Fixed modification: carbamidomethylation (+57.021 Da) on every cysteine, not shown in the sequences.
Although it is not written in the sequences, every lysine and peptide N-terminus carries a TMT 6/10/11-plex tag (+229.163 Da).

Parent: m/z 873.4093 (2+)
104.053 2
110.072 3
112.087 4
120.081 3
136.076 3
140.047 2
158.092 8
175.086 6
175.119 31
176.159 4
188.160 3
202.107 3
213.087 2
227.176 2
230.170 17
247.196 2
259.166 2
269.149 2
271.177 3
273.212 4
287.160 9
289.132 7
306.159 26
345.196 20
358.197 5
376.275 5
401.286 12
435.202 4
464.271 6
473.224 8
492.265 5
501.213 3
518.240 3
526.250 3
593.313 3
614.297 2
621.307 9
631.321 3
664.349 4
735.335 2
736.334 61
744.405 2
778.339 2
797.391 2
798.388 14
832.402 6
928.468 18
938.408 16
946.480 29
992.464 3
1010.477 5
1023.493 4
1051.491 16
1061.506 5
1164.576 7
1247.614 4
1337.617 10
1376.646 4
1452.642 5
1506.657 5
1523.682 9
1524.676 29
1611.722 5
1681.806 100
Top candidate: DFEDW(ox)LLM(ox)EMR (0.90)
Modified residues: oxidation on W5 and oxidation on M8 | Formula: C74[13C]4H117N16[15N]O24S2 | Precursor mass error: +2.1 ppm | Intensity explained: 52% | Cleavages seen: 10 of 10 | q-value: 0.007 | Order not fixed by the main ion series: none
Fragment annotation: b4 (736.334); y1 (175.119); y7-CH4SO (946.480); y2 (306.159); b1 (345.196); intact tag (230.170); b5 (938.408); b6 (1051.491); y10-CH4SO (1337.617); b3 (621.307); y1-NH3 (158.092); b7 (1164.576); y2-NH3 (289.132); a2 (464.271); b2 (492.265); y8-CH4SO (1061.506); y7 (1010.477); b8-CH4SO (1247.614); b9-CH4SO (1376.646); a6 (1023.493); immonium R-NH3 (112.087); y3 (435.202); immonium F (120.081); y4-CH4SO (518.240); y7-H2O (992.464); a3 (593.313); y5-CH4SO (631.321); immonium M (104.053); y6-CH4SO (744.405)

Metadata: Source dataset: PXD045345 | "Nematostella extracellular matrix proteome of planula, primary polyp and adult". The sample was obtained from Nematostella vectensis. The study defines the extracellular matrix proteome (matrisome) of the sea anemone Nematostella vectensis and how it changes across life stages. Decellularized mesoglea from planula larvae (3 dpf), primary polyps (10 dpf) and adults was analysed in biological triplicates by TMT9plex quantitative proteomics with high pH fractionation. Proteins were digested with trypsin. Analysis was carried out on Q Exactive.